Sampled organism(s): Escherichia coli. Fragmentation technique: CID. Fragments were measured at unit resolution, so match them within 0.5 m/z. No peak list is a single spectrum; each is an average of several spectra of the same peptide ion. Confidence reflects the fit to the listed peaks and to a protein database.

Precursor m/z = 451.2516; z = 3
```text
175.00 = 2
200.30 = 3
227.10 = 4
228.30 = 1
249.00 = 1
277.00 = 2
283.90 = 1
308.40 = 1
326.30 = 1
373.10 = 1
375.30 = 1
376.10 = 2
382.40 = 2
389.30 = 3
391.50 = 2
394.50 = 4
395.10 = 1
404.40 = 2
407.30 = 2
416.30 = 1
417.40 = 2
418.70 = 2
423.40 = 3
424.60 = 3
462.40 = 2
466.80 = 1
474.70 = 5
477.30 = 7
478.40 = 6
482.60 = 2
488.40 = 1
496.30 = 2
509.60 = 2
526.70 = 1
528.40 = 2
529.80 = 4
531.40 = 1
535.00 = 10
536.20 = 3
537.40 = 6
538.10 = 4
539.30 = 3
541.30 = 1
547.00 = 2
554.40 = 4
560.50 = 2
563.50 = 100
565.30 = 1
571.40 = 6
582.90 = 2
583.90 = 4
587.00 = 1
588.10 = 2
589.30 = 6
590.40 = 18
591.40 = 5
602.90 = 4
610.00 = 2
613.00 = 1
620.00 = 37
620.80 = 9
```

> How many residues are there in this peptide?
A total of 13 residues.

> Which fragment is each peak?
589.30  y5+
535.00  y10++
563.50  y11++ +G
620.00  y12++ +I
227.10  b2+ +II

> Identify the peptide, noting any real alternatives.
* IIGIHGGDPLMTK (0.99)

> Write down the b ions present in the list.
b2.

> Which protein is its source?
Hydroxyethylthiazole kinase (thiM, P76423), residues 183 to 195.

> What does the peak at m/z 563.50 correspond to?
m/z 563.50 is due to y11++, that is, the last 11 residues (GIHGGDPLMTK), charge 2+.